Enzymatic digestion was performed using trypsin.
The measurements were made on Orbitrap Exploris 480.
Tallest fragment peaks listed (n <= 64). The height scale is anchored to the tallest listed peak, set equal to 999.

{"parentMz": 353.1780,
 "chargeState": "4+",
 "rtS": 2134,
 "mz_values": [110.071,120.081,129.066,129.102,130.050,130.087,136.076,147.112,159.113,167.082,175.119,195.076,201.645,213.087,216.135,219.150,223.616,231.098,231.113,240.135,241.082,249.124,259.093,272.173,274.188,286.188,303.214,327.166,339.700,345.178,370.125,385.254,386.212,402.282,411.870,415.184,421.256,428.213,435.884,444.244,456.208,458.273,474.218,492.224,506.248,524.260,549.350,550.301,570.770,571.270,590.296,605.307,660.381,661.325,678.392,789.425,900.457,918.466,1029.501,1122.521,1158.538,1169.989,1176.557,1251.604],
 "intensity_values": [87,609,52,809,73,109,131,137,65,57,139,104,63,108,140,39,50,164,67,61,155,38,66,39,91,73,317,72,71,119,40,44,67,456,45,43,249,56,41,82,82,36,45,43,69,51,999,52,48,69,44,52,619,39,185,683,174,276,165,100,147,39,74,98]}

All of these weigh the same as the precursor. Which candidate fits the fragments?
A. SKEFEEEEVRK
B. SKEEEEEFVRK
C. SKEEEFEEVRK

Choice B (SKEEEEEFVRK).

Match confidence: very high, 99%
Fragment assignments:
y1 147.112
y2 303.214
y3 402.282
y3(2+) 201.645
y4 549.350
y5 678.392
y5(2+) 339.700
b2 216.135
b3 345.178
b4 474.218
y1-18 129.102
y1-17 130.087
y2-17 286.188
y3-17 385.254
y5-18 660.381
y6-18 789.425
y7-18 918.466
y8-18(2+) 524.260
y9-18 1176.557
b3-18 327.166
b4-18 456.208
int(EE-28) 231.098
int(EE-18) 241.082
int(EE) 259.093
imm(F) 120.081